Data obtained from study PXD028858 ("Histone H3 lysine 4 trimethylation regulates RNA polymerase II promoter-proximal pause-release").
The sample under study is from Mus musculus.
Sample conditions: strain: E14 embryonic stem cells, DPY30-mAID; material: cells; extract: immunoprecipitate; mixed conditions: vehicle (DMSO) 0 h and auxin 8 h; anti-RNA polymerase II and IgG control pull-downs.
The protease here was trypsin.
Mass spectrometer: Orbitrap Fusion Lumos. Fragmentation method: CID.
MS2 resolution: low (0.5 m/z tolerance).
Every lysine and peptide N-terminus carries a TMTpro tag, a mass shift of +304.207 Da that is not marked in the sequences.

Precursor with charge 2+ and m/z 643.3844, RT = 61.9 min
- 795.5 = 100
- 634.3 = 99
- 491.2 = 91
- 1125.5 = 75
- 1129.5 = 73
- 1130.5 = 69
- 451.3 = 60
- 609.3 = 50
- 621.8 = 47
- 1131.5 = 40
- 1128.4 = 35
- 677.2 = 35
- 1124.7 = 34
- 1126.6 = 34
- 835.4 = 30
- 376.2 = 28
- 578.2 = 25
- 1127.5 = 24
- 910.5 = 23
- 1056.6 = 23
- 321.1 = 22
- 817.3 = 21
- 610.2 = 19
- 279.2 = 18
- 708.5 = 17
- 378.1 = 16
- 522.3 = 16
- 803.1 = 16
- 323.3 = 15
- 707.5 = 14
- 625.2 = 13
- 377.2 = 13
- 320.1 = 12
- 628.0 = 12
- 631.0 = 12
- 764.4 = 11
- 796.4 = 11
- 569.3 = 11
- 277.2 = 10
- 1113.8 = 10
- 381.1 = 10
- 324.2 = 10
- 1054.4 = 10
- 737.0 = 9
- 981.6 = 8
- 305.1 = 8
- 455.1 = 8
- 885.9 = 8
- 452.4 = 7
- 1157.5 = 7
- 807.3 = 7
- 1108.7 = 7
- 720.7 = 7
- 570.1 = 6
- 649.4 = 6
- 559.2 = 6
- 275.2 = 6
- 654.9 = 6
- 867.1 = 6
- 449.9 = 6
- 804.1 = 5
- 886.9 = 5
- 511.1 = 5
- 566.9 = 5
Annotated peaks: 451.3 y1 | 522.3 y2 | 609.3 y3 | 708.5 y4 | 795.5 y5 | 910.5 y6 | 376.2 b1 | 491.2 b2 | 578.2 b3 | 677.2 b4 | 764.4 b5 | 835.4 b6 | 817.3 b6-H2O | 807.3 a6 | 634.3 prec-H2O²⁺ | 452.4 y1+i | 610.2 y3+i | 796.4 y5+i
Possible sequences:
1. ADSVSAK (99%)
PTMs: only the fixed ones
Molecular formula: C43[13C]14H98N10[15N]4O18
Calculated mass: 1284.7535 Da
Error: +0.6 ppm
Backbone bonds with an ion: 6 of 6
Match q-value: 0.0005
Precursor neutral mass: 1284.754 Da